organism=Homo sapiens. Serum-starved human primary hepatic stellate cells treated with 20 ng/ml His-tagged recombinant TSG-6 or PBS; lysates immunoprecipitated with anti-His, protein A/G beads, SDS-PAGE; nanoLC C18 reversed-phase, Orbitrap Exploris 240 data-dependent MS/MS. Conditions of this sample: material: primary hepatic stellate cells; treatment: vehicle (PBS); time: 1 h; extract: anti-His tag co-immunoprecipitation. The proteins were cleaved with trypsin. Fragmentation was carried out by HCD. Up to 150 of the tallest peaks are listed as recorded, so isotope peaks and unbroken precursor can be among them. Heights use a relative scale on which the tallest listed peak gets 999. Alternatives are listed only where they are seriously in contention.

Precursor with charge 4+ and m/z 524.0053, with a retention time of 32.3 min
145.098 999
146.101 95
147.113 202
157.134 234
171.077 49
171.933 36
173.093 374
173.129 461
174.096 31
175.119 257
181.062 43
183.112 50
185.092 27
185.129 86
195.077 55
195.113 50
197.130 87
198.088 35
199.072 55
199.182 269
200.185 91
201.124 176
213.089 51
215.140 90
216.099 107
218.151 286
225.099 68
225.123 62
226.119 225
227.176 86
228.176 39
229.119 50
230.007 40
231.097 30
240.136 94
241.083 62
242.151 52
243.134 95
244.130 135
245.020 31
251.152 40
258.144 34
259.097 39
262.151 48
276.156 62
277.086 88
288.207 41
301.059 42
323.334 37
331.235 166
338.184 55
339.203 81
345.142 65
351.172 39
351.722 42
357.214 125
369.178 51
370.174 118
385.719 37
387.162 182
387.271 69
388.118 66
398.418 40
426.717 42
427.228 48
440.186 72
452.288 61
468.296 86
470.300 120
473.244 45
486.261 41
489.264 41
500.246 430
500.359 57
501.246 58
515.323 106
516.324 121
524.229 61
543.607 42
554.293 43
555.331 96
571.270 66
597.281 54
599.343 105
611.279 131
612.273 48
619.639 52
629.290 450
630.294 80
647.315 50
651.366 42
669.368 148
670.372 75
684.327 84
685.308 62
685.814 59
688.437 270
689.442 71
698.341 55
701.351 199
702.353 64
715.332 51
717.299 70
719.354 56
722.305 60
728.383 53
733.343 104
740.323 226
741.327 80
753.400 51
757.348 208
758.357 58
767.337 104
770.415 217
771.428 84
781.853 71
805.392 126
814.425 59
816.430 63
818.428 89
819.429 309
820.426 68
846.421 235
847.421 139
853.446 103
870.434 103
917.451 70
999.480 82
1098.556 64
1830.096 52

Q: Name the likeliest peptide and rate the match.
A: TALDKIEEM(+15.99)EM(+15.99)TNSHLAK - 99%

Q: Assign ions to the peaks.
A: 145.098 (a2), 146.101 (a2 13C), 147.113 (y1), 173.093 (b2), 174.096 (b2 13C), 201.124 (y2-NH3), 218.151 (y2), 331.235 (y3), 338.184 (internal SHL), 357.214 (internal LDK), 385.719 (y7^2+), 468.296 (y4), 470.300 (internal LDKI), 486.261 (internal DKIE), 555.331 (y5), 597.281 (y10^2+), 651.366 (y6-H2O), 669.368 (y6), 670.372 (y6 13C), 698.341 (prec^3+), 717.299 (y12-H2O^2+), 753.400 (y7-NH3), 770.415 (y7), 917.451 (y8)

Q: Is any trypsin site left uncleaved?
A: 1 left uncut: after K5.

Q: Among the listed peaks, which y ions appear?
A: y1, y2, y3, y4, y5, y6, y7, y8 and y10.

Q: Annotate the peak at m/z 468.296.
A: Peak at m/z 468.296, assigned y4: the last 4 residues (HLAK), charge 1+.

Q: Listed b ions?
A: b2.